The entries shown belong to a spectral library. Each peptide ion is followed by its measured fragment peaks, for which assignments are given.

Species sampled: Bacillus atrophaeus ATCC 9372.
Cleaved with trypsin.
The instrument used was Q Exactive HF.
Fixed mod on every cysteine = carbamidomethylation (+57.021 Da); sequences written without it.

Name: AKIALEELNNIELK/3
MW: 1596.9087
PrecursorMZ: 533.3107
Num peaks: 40
120.081 28
129.102 73 y1-H2O+
130.086 20 y1-NH3+
136.076 59
147.113 32 y1+
157.133 17
175.119 53
185.128 18
200.139 19 b2+
215.140 11
226.082 18
229.092 13
243.133 15
249.159 37
260.196 29 y2+
271.176 13
277.154 15
288.202 23
298.138 13
313.222 12 b3+
341.220 13
362.133 16
371.228 19 y3-H2O+
389.241 15 y3+
392.181 12
451.267 100
475.219 11
497.346 15 b5+
502.322 17 y4+
564.351 94
616.368 17 y5+
626.380 15 b6+
635.385 71
713.381 12 y6-NH3+
730.408 58 y6+
755.430 36 b7+
764.425 19
843.493 15 y7+
878.466 21
972.521 12
Reliability: firm, 99%

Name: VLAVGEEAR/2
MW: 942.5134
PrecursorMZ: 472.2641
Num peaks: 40
70.066 6
72.081 69 imm. V
84.045 4 imm. E-H2O
84.081 11
86.097 66 imm. L/I
102.055 4 imm. E
112.087 4 imm. R-NH3
120.080 5
129.102 26
136.075 10
143.118 17 internal-AV-CO
157.133 4 internal-LA-CO
158.092 6 y1-NH3+
171.112 6 internal-AV
173.091 3
175.119 21 y1+
185.128 7 internal-LA
185.165 100 a2+
213.159 65 b2+
240.134 3
246.156 14 y2+
255.145 3
265.157 3
272.171 57
284.196 33 b3+
321.699 8
341.147 4
342.902 6
360.913 25
375.199 6 y3+
378.922 15
454.901 16
504.238 5 y4+
529.308 3
557.302 9
561.262 62 y5+
619.232 4
660.330 38 y6+
731.367 95 y7+
844.445 6 y8+
Reliability: firm, 99%